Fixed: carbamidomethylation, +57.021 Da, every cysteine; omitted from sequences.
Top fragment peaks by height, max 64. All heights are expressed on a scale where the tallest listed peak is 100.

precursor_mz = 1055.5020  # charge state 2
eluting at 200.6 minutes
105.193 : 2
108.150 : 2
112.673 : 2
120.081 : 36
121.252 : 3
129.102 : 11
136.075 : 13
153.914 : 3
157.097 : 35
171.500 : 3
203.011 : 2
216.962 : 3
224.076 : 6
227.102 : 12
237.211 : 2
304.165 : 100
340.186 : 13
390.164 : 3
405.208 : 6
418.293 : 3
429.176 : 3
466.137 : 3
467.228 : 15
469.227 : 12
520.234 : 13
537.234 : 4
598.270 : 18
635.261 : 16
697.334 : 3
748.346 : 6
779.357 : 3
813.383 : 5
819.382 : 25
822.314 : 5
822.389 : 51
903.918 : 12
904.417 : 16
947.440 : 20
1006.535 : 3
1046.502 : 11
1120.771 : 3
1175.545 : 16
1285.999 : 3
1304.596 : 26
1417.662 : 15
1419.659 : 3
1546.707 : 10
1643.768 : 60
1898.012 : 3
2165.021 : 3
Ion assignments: y3 at 405.208, y4 at 520.234, y5 at 635.261, y6 at 748.346, y7 at 819.382, y8 at 947.440, y9 at 1046.502, y10 at 1175.545, y11 at 1304.596, y12 at 1417.662, y13 at 1546.707, y14 at 1643.768, y14 2+ at 822.389, y15 2+ at 903.918, b1 at 157.097, b2 at 304.165, b3 at 467.228, y14-H2O 2+ at 813.383, a1 at 129.102, int(PE) at 227.102, int(PEI) at 340.186, int(YPE) at 390.164, int(PEIE) at 469.227, int(FYPE) at 537.234, int(PEIEE) at 598.270, int(PEIEEV) at 697.334, imm. F at 120.081, imm. Y at 136.075, y15 2+ iso1 at 904.417
Peptide call: [Carbamyl]-IFYPEIEEVQALDDTER (highly likely)
Mods: carbamylation on the N-terminus
Molecular formula: C93H140N22O34
Theoretical neutral mass: 2108.9902 Da
Mass error: -0.4 ppm
Matched intensity: 90%
Order not shown by the fragments: T15-R17

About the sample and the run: The sample was sourced from Homo sapiens. Conditions of this sample: material: cells; strain: 143B.TK- and its rho0 derivative (mixed); method: SILAC labelling, Q Exactive; silac mix: rho0 cells versus parental 143B.TK- cells; fraction: pH 3. Protease for the digest: trypsin. Fragmentation was carried out by HCD.